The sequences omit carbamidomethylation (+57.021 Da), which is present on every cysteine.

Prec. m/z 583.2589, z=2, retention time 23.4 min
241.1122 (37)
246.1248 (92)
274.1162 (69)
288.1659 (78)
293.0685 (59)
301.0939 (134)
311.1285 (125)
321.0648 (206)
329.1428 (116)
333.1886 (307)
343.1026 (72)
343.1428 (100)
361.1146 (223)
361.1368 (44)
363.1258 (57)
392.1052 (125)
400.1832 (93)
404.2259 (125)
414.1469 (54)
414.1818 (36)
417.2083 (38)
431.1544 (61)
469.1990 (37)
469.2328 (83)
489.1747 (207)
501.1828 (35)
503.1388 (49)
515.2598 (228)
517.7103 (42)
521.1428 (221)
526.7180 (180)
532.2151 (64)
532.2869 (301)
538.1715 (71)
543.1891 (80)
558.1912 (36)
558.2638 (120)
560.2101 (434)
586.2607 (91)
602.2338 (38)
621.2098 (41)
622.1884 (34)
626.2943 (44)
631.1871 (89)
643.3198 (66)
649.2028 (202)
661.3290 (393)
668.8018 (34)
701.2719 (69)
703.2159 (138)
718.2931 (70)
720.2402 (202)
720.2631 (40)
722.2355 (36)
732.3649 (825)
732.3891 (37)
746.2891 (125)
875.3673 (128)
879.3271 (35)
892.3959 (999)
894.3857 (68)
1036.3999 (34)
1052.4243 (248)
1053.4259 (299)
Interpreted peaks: y(2) = 333.19, y(3) = 404.23, y(4) = 532.29, y(5) = 661.33, y(6) = 732.36, y(7) = 892.40, y(8) = 1052.42, y(8)++ = 526.72, y(4)-NH3 = 515.26, y(5)-H2O = 643.32, y(7)-NH3 = 875.37, y(8)-H2O++ = 517.71, a(2) = 246.12, int CC = 321.06, int AEQ = 329.14, int CAE = 361.11, int CCA = 392.11, int AEQA = 400.18, int CAEQ = 489.17, int CCAE = 521.14, y(8) isotope = 1053.43
Best hit: ICCAEQAWK
Reliability: medium
Also possible: LCCAEQAWK - very low
These differ only by I and L, which have the same mass.
Observed mass: 1164.503 Da

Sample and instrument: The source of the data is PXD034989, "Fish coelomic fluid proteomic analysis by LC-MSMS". Proteolysis: trypsin. Which instrument? timsTOF Pro.